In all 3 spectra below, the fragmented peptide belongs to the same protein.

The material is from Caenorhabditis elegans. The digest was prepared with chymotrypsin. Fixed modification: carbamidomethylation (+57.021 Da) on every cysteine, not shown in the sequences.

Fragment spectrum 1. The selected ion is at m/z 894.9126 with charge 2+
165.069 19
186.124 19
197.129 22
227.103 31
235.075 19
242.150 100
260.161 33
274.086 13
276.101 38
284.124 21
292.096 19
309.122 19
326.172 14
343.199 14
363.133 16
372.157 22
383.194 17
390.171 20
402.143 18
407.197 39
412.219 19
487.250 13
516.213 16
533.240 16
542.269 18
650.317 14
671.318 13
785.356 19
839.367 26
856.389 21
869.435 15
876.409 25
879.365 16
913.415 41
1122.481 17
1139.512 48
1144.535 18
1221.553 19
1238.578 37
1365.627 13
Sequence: GKNNQENAGPEVGSM[Oxidation]QL
Probability: 0.99
Labelled peaks:
260.16,y2
407.20,y3
650.32,y6
876.41,y8
186.12,b2
542.27,b5
671.32,b6
785.36,b7
856.39,b8
913.42,b9
1139.51,b11
1238.58,b12
242.15,y2-H2O
343.20,y3-CH4SO
390.17,y3-NH3
487.25,y5-CH4SO
533.24,y5-H2O
869.44,y9-CH4SO
839.37,b8-NH3
1122.48,b11-NH3
1221.55,b12-NH3
227.10,internal-PE
235.08,internal-SM[Oxidation]
274.09,internal-GSM[Oxidation]-H2O
276.10,internal-M[Oxidation]Q
284.12,internal-GPE
292.10,internal-GSM[Oxidation]
326.17,internal-PEV
363.13,internal-SM[Oxidation]Q
383.19,internal-GPEV

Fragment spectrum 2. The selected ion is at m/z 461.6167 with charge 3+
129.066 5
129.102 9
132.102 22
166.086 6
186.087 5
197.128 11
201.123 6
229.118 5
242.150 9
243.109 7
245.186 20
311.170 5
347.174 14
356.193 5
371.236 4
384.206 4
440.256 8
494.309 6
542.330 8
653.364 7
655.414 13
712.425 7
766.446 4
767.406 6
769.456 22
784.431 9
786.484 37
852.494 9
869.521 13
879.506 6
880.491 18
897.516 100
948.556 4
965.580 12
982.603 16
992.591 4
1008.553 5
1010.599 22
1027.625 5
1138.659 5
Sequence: KGKLDLGGQIQIL
Probability: 0.99
Labelled peaks:
132.10,y1
245.19,y2
542.33,b5
655.41,b6
769.46,b8
897.52,b9
1010.60,b10
1138.66,b11
879.51,b9-H2O
880.49,b9-NH3
440.26,b9-H2O^2
992.59,b10-H2O
869.52,a9
982.60,a10
186.09,internal-GQ
201.12,internal-LD-CO
229.12,internal-LD
242.15,internal-QI
243.11,internal-GGQ
356.19,internal-LGGQ

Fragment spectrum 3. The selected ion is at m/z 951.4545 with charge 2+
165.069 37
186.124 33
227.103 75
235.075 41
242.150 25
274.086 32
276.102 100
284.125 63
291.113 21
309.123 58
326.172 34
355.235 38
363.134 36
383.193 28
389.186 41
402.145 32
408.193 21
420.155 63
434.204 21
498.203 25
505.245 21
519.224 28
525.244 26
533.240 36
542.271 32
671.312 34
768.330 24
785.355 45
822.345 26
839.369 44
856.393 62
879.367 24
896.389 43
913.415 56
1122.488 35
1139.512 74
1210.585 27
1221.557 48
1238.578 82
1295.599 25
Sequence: GKNNQENAGPEVGSM[Oxidation]QLL
Probability: 0.99
Labelled peaks:
186.12,b2
542.27,b5
671.31,b6
785.36,b7
856.39,b8
913.42,b9
1139.51,b11
1238.58,b12
1295.60,b13
355.24,y3-H2O
525.24,b5-NH3
768.33,b7-NH3
839.37,b8-NH3
896.39,b9-NH3
1122.49,b11-NH3
1221.56,b12-NH3
1210.59,a12
227.10,internal-PE
235.08,internal-SM[Oxidation]
242.15,internal-QL
276.10,internal-M[Oxidation]Q
284.13,internal-GPE
326.17,internal-PEV
363.13,internal-SM[Oxidation]Q
383.19,internal-GPEV
389.19,internal-M[Oxidation]QL
420.16,internal-GSM[Oxidation]Q

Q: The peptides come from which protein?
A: Nematode Specific Peptide family (nsph-2, Q94401).

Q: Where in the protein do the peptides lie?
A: KGKLDLGGQIQIL (66-78), GKNNQENAGPEVGSMQL (238-254), GKNNQENAGPEVGSMQLL (238-255).

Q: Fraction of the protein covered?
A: 31 of 340 residues, which is 9%.